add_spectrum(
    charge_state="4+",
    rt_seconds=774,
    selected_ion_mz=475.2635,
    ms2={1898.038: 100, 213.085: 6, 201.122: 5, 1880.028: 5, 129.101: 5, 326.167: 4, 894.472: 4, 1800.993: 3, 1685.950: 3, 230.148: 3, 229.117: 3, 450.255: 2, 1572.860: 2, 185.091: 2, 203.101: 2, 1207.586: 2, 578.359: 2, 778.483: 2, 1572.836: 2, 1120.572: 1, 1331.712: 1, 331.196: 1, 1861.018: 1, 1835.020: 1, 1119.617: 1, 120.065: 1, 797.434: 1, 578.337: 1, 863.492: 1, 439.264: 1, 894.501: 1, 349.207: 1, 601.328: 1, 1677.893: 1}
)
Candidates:
- PDLLQGRNPESLKTKTT	0.99
Mods: none; Chemical formula: C81H140N24O28; Precursor mass error: -1.0 ppm; Explained intensity: 82%; Backbone bonds with an ion: 13 of 16; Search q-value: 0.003; Protein match: Cytochrome c oxidase assembly protein COX16 homolog, mitochondrial (COX16, Q9P0S2); Precursor neutral mass: 1897.025 Da; Residues the ladder does not order: G6-N8, P9-E10
Explained peaks: y1 = 120.065; a2 = 185.091; y2-H2O = 203.101; b2 = 213.085; b3 = 326.167; y3-H2O = 331.196; y3 = 349.207; b4 = 439.264; y4 = 450.255; y5 = 578.359; y7 = 778.483; b8 = 894.472; b10 = 1120.572; b11 = 1207.586; y12 = 1331.712; y14 = 1572.860; b15 = 1677.893; y15 = 1685.950; y16 = 1800.993; parent = 1898.038

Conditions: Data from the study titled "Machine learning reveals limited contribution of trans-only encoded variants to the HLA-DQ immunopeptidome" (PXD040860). Organism(s): Homo sapiens. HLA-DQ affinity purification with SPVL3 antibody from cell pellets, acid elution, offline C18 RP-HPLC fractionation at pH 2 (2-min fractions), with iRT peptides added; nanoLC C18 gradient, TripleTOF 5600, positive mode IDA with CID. Sample details: run type: fraction series; strain: IHW09013; material: HLA-homozygous B lymphoblastoid cells; medium: RPMI with 15% fetal bovine serum and sodium pyruvate; extract: HLA-DQ-bound peptides (SPVL3 antibody affinity eluate); fraction: RP-HPLC fraction 29. No protease was added before measurement. The experiment used TripleTOF 5600 as its mass spectrometer.